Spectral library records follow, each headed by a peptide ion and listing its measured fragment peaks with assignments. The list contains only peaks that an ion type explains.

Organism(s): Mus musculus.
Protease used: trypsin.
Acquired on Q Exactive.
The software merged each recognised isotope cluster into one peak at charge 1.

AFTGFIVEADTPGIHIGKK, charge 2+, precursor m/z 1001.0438
147.112 30 y1
177.102 14 int(GF-CO)
185.164 13 int(IV-CO)
186.124 11 int(GK)
191.118 46 a2
205.097 10 int(GF)
213.159 10 int(IV)
219.112 32 b2
223.155 19 int(IH-CO)
251.150 40 int(IH)
261.159 26 int(FI)
288.134 29 int(FTG-H2O)
306.145 94 int(FTG)
318.181 17 int(GFI)
332.230 19 y3
359.173 39 b4-H2O
377.183 58 b4
405.224 28 int(PGIH)
419.231 23 int(TGFI)
436.265 23 int(HIGK)
445.312 24 y4
496.258 40 a5
506.242 20 b5-H2O
518.307 31 int(PGIHI)
524.253 51 b5
582.375 66 y5
849.528 100 y8
950.579 79 y9
1065.599 15 y10
1136.649 31 y11
1265.685 70 y12
1364.759 74 y13
Estimated probability: 98%

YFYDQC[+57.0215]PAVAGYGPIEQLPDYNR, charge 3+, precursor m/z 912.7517
193.097 5 int(GY-CO)
211.144 10 int(PI)
213.086 3 int(PD)
221.091 2 int(GY)
240.099 2 int(EQ-H2O)
244.093 2 int(DQ)
258.109 2 int(EQ)
268.166 12 int(PAV)
272.136 3 y2-NH3
279.098 3 int(YD)
283.144 19 a2
289.161 3 y2
311.138 11 b2
329.128 5 int(C[+57.0215]PA)
339.202 2 int(QLP)
340.188 6 int(PIE)
349.148 2 int(AGYG)
404.122 6 int(DQC[+57.0215])
407.155 2 int(YDQ)
435.199 2 y3-NH3
452.225 54 y3
468.244 6 int(PIEQ)
559.284 1 int(PAVAGY)
567.182 1 int(YDQC[+57.0215])
647.281 6 y5-NH3
664.304 100 y5
717.290 3 b5
760.359 2 y6-NH3
777.389 24 y6
877.317 2 b6
888.422 3 y7-NH3
905.443 24 y7
1034.488 34 y8
1045.406 2 b8
1147.569 6 y9
1244.618 29 y10
1301.655 23 y11
1521.714 5 y13
1592.776 5 y14
Estimated probability: 99%